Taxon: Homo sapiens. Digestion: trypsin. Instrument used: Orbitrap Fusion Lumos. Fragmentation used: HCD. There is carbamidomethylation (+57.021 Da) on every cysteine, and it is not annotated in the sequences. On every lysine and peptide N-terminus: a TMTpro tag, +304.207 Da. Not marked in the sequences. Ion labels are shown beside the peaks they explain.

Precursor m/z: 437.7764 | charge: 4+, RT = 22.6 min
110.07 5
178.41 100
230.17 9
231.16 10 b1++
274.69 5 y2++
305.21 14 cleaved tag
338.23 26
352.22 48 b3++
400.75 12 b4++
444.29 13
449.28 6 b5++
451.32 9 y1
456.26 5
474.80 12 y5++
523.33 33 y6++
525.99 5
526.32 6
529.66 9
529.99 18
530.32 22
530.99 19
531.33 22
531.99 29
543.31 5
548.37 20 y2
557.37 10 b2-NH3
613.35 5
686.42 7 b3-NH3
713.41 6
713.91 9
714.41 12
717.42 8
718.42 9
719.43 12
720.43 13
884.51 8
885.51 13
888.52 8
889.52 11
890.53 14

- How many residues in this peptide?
  A total of 9 residues.

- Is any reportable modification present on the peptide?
  No reportable modification.

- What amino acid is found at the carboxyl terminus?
  K (lysine).

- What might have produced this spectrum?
  RLEPPFRPK [99%]

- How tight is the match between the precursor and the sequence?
  The m/z should be 437.7761 in theory, so the error is +0.6 ppm.

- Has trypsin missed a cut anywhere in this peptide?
  1; cleavage was missed after R1.